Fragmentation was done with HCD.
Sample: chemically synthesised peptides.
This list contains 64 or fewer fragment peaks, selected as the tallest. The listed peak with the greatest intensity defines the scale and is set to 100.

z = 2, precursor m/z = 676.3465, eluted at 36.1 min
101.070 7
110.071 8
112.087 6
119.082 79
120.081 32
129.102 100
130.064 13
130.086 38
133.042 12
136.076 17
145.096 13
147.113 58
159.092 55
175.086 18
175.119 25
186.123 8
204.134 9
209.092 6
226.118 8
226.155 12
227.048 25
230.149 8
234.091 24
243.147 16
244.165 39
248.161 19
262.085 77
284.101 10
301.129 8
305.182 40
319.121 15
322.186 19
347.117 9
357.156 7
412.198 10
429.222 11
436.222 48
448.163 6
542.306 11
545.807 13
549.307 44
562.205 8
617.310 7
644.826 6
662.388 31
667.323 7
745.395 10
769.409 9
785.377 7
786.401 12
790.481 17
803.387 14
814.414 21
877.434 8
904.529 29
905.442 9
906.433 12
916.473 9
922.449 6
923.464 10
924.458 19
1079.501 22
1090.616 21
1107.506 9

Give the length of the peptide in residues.
11 residues in total.

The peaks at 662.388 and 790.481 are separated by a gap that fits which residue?
Between the peaks lies a gap of 128.093, matching lysine (K), for which the residue mass is 128.095.

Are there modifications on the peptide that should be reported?
Reportable modification: yes; carbamidomethylation on C2.

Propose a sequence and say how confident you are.
TC[Carbamidomethyl]WNKILMGTK
Assignment confidence: firm, 99%

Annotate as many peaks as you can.
129.10 → y1-H2O
130.09 → y1-NH3
133.04 → imm. C(cam)
147.11 → y1
159.09 → imm. W
230.15 → y2-H2O
234.09 → a2
243.15 → int(NK)
248.16 → y2
262.09 → b2
301.13 → int(WN)
305.18 → y3
319.12 → int(C[Carbamidomethyl]W-CO)
347.12 → int(C[Carbamidomethyl]W)
429.22 → int(WNK)
436.22 → y4
448.16 → b3
542.31 → int(WNKI)
545.81 → y9 2+
549.31 → y5
562.21 → b4
617.31 → y10-NH3 2+
662.39 → y6
785.38 → b6-H2O
790.48 → y7
803.39 → b6
904.53 → y8
916.47 → b7
1090.62 → y9